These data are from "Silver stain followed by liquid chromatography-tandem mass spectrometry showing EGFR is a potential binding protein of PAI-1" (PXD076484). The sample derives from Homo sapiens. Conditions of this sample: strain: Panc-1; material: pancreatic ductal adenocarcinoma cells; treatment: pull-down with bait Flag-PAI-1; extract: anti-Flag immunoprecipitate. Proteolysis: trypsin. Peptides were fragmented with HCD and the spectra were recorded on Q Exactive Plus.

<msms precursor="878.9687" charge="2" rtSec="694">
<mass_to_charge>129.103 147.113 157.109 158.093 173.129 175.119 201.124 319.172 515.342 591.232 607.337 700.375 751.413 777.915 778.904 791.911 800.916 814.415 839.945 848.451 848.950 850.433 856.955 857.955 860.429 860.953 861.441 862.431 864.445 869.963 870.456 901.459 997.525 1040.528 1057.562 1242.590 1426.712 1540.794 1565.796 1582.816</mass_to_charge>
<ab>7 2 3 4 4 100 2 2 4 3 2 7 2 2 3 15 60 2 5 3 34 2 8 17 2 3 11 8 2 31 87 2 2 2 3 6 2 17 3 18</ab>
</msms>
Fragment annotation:
y1 175.119
precursor-17^2+ 870.456
precursor-18^2+ 869.963
b16 1582.816
b16^2+ 791.911
b7 700.375
b13 1242.590
y1-17 158.093
a2 173.129
y4 515.342
b16-17 1565.796
y1-18 157.109
y10 1057.562
y15^2+ 778.904
y10-17 1040.528
b15 1426.712
b2 201.124
y11^2+ 607.337
ID: SIGTANRPMGAGEALRR - highly likely
Formula: C71H125N27O23S
Monoisotopic mass: 1755.9162 Da
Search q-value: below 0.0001
Measured neutral mass: 1755.923 Da